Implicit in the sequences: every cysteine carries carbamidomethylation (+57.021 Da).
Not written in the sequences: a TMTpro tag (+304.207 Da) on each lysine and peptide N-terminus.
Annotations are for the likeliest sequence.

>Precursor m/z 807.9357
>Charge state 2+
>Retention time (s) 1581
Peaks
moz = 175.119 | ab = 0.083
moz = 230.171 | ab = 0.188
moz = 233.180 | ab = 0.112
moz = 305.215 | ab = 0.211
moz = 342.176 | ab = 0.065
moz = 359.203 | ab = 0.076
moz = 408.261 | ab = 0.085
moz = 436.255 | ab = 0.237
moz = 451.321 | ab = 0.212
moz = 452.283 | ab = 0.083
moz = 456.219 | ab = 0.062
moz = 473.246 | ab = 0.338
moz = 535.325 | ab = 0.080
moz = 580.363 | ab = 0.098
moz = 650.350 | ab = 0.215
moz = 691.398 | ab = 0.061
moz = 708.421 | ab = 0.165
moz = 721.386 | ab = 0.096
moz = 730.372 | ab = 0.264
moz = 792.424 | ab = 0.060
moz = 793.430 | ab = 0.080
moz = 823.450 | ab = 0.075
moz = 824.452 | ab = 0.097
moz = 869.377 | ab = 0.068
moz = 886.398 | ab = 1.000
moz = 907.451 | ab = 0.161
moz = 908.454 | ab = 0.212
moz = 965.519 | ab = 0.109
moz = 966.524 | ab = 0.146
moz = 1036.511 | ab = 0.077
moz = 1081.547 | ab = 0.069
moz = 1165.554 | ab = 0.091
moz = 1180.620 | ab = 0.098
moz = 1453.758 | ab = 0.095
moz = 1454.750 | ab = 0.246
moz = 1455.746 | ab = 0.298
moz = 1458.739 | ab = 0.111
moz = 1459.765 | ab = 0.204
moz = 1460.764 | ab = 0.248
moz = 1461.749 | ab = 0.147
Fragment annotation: 305.215 is tag ion, 408.261 is a1, 436.255 is b1, 451.321 is y1, 535.325 is b2, 580.363 is y2, 650.350 is b3, 691.398 is y3-17, 708.421 is y3, 721.386 is b4, 792.424 is b5, 823.450 is y4, 907.451 is b6, 965.519 is y6
Rank 1: MVDAADQEK (very high, 99%)
Modified residues: only the fixed ones
Error: -0.7 ppm
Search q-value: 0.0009
Species: Homo sapiens
Precursor neutral mass: 1613.857 Da

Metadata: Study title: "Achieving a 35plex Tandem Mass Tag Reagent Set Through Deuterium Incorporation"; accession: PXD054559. Species sampled: Homo sapiens. Sample conditions: material: cells. The peptides result from digestion with trypsin. MS/MS fragmentation: HCD.